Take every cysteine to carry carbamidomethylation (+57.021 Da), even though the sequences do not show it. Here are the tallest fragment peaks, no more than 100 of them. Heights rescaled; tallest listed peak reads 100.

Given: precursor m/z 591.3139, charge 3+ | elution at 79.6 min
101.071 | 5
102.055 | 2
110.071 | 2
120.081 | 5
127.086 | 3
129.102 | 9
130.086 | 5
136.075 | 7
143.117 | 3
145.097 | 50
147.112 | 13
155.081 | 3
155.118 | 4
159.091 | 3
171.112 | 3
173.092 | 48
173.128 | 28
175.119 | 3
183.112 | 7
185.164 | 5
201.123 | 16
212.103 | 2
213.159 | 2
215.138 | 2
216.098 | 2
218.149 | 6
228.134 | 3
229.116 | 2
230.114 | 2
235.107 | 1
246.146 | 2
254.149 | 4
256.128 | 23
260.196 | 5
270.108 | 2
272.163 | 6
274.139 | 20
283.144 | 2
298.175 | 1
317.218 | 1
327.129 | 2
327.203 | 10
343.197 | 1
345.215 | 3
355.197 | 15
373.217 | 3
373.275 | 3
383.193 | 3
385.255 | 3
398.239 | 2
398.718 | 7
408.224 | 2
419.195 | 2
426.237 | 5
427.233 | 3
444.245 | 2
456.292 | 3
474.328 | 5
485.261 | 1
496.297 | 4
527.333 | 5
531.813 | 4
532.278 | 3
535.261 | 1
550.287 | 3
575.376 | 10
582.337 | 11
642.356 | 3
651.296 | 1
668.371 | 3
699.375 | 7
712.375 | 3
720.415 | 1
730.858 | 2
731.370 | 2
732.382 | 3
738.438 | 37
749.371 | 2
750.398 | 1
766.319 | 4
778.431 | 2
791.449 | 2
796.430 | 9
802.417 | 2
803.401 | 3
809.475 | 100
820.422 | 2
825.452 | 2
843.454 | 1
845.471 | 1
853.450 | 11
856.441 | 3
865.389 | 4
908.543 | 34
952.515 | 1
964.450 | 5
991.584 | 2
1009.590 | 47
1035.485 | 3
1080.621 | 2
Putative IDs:
1. IVNTSYAAVGPGDAAPIR (confidence 90%)
Elemental formula: C78H126N22O25
Backbone bonds with an ion: 12 of 17
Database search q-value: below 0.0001
Order taken from the database: I1-V2, T4-A7, P16-I17
Labelled peaks: 175.119 [y1 +R]; 385.255 [y3 +PI]; 456.292 [y4 +A]; 527.333 [y5 +A]; 642.356 [y6 +D]; 699.375 [y7 +G]; 796.430 [y8 +P]; 398.718 [y8^2]; 853.450 [y9 +G]; 427.233 [y9^2]; 952.515 [y10 +V]; 213.159 [b2 +IV]; 327.203 [b3 +N]; 749.371 [b7]; 820.422 [b8 +A]; 731.370 [b7-18]; 802.417 [b8-18]; 803.401 [b8-17]; 185.164 [a2]; 136.075 [Imm-Y]
Another precursor seems to contribute: TATVAYTTLLK, 2+, precursor 591.34. Ions: 147.112 [y1]; 173.092 [b2]; 260.196 [y2]; 274.139 [b3]; 444.245 [b5]; 474.328 [y4]; 575.376 [y5]; 738.438 [y6]; 809.475 [y7]; 908.543 [y8]; 1009.590 [y9]; 1080.621 [y10]

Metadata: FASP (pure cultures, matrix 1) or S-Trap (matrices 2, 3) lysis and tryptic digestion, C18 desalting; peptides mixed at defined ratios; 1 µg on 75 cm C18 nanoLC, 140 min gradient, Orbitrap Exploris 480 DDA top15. The proteins underwent trypsin digestion. Run on Orbitrap Exploris 480, fragmented with HCD.